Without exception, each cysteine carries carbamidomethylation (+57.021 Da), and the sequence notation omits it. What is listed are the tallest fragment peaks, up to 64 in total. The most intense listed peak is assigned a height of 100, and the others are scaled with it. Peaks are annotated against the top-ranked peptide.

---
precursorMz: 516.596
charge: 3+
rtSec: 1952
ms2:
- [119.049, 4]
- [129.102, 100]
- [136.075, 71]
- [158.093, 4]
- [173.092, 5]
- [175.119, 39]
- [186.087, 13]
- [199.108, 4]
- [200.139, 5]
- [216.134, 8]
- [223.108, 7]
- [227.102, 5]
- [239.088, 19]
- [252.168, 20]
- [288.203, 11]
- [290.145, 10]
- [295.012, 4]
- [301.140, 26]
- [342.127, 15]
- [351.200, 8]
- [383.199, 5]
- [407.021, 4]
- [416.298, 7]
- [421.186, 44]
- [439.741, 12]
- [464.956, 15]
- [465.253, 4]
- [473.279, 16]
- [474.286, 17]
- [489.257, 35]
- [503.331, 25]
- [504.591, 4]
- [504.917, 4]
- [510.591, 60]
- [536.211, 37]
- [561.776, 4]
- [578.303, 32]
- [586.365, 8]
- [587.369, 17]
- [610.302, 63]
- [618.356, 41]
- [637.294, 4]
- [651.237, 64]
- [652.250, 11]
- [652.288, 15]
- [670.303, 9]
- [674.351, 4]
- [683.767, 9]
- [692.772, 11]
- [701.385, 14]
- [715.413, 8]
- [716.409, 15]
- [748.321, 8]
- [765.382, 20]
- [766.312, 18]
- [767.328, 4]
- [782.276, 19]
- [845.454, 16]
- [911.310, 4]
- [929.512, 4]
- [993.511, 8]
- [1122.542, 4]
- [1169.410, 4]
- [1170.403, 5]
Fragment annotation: 158.093 y1-NH3, 173.092 a2, 175.119 y1, 200.139 y3-NH3^2+, 252.168 y4^2+, 288.203 y2, 342.127 int(PED), 351.200 y6-CH4SO^2+, 383.199 y6^2+, 416.298 y3, 439.741 y7^2+, 503.331 y4, 510.591 precursor-H2O^3+, 561.776 y9^2+, 578.303 y10-CH4SO^2+, 610.302 y10^2+, 618.356 y5, 652.288 b6-H2O, 670.303 b6, 674.351 y11^2+, 993.511 y8, 1122.542 y9
Likeliest peptide: EAKPEDLM(ox)DSKLR
Estimated probability: 80%
Close rivals: EAKPDELM(ox)DSKLR (prob. 15%)
Different peptides fit this precursor.

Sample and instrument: This one is from Homo sapiens. Peptides were generated by digestion with trypsin. Note that fragmentation was by HCD.